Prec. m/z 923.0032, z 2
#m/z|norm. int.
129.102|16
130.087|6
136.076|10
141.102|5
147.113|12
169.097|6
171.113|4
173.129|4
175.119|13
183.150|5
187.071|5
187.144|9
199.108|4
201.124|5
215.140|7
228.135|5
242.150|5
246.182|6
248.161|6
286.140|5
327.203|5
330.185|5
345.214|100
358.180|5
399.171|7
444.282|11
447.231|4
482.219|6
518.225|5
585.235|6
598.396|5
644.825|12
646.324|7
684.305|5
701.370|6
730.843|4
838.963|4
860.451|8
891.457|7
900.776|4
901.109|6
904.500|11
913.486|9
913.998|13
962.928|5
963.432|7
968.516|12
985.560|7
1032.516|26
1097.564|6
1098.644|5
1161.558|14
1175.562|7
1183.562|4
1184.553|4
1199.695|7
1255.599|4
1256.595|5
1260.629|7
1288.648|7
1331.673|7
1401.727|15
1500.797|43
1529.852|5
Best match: APFSDKTLGEELLVPTK (prob. 0.99)
Mods: none
Chemical formula: C84H137N19O27
Monoisotopic mass: 1843.9931 Da
Mass error: -0.7 ppm
Cleavages seen: 12 of 16
Measured neutral mass: 1843.992 Da
Marked peaks: 345.214 (y3) | 1500.797 (b14) | 129.102 (y1-18) | 1401.727 (b13) | 913.998 (p-18(2+)) | 147.113 (y1) | 644.825 (b12(2+)) | 444.282 (y4) | 187.144 (int. TL-28) | 860.451 (b8) | 1199.695 (y11) | 215.140 (int. TL) | 646.324 (b6) | 985.560 (y9) | 1175.562 (b11) | 1288.648 (b12) | 701.370 (b13(2+)) | 169.097 (b2) | 130.087 (y1-17) | 248.161 (y2) | 327.203 (y3-18) | 1529.852 (y14) | 1098.644 (y10) | 518.225 (b5) | 187.071 (int. GE) | 141.102 (a2) | 171.113 (int. LG) | 199.108 (int. PT) | 838.963 (y15(2+))

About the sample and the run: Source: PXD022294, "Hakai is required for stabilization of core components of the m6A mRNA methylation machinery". The sample was obtained from Drosophila melanogaster. Recorded for this sample: strain: S2R+; material: cells; genotype: control knockdown (lacZ dsRNA). The sample was digested using trypsin. Peptides were fragmented with HCD and the spectra were recorded on Q Exactive Plus.